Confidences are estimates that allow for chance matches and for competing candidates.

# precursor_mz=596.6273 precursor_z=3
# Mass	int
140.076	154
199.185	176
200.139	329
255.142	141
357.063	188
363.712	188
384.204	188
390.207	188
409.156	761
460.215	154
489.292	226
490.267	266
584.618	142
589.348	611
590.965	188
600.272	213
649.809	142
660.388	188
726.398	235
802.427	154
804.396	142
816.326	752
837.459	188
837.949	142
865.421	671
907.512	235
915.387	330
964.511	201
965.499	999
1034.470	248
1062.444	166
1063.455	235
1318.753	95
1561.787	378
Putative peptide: WRDDQDVFHVAFPR
Certainty: 0.90
Modified residues: none; Elemental formula: C82H114N24O22; Theoretical neutral mass: 1786.8540 Da; Precursor mass error: +3.4 ppm; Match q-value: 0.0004; Stretches of unproven order: W1-D6, A11-R14
Assigned peaks: y2-NH3 255.142, y6^2+ 363.712, int VFH 384.204, y5 589.348, b9^2+ 600.272, b10^2+ 649.809, y6 726.398, b6 816.326, b7 915.387, a8 1034.470, b8 1062.444

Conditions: The sample comes from Fasciola hepatica. Extracellular vesicles from 5 h adult worm excretory-secretory culture, concentrated by gravity flow dialysis (1000 kDa) and 0.2 µm filtered; in-solution trypsin digestion, C18 stage tip, nanoLC-ESI-MS/MS on Orbitrap Fusion, Mascot/Scaffold search. Recorded for this sample: material: extracellular vesicles from excretory-secretory products; time: adult stage, 5 h culture; extract: gravity flow dialysis isolation. Peptides were generated by digestion with trypsin.